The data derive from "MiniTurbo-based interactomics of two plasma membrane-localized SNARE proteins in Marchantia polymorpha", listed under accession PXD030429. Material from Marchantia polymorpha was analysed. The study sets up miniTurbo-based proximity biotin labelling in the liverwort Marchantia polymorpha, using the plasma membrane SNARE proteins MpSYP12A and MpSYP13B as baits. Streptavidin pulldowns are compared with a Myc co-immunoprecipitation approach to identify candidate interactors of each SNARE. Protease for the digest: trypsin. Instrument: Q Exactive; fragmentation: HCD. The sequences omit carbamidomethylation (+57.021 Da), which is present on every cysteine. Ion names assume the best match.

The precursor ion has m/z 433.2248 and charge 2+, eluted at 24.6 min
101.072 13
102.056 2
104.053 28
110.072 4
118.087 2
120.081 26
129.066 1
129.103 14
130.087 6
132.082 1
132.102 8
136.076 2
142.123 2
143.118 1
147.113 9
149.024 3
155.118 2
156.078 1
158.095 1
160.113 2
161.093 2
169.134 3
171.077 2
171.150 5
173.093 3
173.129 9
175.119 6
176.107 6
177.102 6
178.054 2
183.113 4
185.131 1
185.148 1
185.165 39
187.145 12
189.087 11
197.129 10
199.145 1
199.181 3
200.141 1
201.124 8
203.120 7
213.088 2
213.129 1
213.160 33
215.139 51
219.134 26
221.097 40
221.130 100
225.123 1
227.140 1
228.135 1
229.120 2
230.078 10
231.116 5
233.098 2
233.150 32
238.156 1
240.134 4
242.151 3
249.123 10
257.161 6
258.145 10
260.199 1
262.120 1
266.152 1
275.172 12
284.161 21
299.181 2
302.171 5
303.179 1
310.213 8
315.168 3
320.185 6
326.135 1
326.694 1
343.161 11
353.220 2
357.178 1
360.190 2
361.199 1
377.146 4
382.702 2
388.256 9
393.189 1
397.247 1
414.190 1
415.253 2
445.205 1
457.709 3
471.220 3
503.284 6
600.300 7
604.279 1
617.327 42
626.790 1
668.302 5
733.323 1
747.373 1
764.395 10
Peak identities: y1 +K 147.11; y2 +Q 275.17; y3 +L 388.26; y4 +D 503.28; y5 +N 617.33; y6 +F 764.40; y6++ 382.70; b2 +TF 249.12; y1-H2O 129.10; y1-NH3 130.09; y2-H2O 257.16; y2-NH3 258.15; y5-NH3 600.30; y6-NH3 747.37; b2-H2O 231.12; a2 221.13; int NDL 343.16; int DLQ 357.18; int FND 377.15; int NDLQ 471.22; Q immonium 101.07; F immonium 120.08
Peptide: TFNDLQK
Confidence: 99%
Modified residues: none; Elemental formula: C38H60N10O13; Mass error: +1.1 ppm; Bond coverage: 6 of 6; Measured neutral mass: 864.435 Da